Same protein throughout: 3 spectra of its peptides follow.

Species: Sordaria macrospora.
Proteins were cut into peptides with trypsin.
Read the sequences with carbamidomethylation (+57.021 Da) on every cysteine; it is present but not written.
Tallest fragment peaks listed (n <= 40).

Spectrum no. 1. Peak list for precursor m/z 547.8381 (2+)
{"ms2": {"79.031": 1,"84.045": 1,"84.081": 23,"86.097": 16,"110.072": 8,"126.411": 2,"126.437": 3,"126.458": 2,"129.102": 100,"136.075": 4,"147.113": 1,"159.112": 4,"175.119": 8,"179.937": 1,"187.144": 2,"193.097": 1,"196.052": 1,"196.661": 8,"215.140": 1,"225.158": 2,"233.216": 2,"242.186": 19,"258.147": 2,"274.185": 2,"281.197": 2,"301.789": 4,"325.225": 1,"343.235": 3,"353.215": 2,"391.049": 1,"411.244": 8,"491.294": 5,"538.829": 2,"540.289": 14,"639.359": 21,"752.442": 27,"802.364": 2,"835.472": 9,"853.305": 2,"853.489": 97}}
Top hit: IKTLVEHVR
Certainty: 99%
Other contenders: -
Peaks accounted for:
- 84.045: imm(E-H2O)
- 84.081: imm(K-NH3)
- 86.097: imm(L/I)
- 110.072: imm(H)
- 175.119: y_1
- 187.144: internal TL-CO
- 215.140: internal TL
- 225.158: b_2-NH3
- 242.186: b_2
- 274.185: y_2
- 325.225: b_3-H2O
- 343.235: b_3
- 411.244: y_3
- 491.294: y_8 2+
- 538.829: precursor-H2O 2+
- 540.289: y_4
- 639.359: y_5
- 752.442: y_6
- 835.472: y_7-H2O
- 853.489: y_7

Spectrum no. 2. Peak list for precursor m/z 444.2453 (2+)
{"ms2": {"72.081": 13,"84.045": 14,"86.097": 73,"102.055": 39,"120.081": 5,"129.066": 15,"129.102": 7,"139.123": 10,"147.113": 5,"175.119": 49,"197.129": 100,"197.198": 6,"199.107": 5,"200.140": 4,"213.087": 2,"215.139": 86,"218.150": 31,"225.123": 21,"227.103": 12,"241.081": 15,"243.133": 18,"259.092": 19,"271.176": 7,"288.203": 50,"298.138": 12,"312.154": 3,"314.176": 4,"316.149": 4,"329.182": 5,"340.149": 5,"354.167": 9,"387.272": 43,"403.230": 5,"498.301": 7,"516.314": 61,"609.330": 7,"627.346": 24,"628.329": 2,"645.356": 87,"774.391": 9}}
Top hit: EIEEVLR
Certainty: 99%
Other contenders: -
Peaks accounted for:
- 72.081: imm(V)
- 84.045: imm(E-H2O)
- 86.097: imm(L/I)
- 102.055: a_1
- 175.119: y_1
- 215.139: a_2
- 225.123: b_2-H2O
- 241.081: internal EE-H2O
- 243.133: b_2
- 259.092: internal EE
- 271.176: y_2-NH3
- 288.203: y_2
- 314.176: y_5-H2O 2+
- 354.167: b_3-H2O
- 387.272: y_3
- 498.301: y_4-H2O
- 516.314: y_4
- 627.346: y_5-H2O
- 628.329: y_5-NH3
- 645.356: y_5

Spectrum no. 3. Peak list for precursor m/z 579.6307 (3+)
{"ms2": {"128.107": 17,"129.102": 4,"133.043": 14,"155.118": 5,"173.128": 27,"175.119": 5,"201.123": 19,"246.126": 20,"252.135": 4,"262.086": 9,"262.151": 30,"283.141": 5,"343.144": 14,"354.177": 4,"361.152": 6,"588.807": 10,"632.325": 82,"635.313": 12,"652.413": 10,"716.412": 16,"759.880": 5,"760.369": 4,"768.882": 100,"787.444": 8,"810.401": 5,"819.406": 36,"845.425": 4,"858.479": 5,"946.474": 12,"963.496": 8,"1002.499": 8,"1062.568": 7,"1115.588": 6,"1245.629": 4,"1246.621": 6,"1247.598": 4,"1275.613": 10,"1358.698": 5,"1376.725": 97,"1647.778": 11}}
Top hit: VTCISNVTARPFESR
Certainty: 99%
Other contenders: -
Peaks accounted for:
- 133.043: imm(C(cam))
- 173.128: a_2
- 175.119: y_1
- 201.123: b_2
- 262.086: internal TC
- 262.151: y_2
- 343.144: b_3-H2O
- 361.152: b_3
- 588.807: y_10 2+
- 632.325: y_11 2+
- 635.313: y_5
- 759.880: y_13-H2O 2+
- 760.369: y_13-NH3 2+
- 768.882: y_13 2+
- 810.401: y_14-H2O 2+
- 819.406: y_14 2+
- 845.425: y_7-NH3
- 946.474: b_9
- 963.496: y_8
- 1062.568: y_9
- 1245.629: y_11-H2O
- 1246.621: y_11-NH3
- 1376.725: y_12

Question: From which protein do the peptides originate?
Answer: [acyl-carrier-protein] S-malonyltransferase (SMACR_06184, A0A8S8ZVA3).

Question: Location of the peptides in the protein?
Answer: IKTLVEHVR (263-271), VTCISNVTARPFESR (326-340), EIEEVLR (411-417).

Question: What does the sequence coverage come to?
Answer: Of the 438 residues in the protein, the peptides cover 31, or 7%.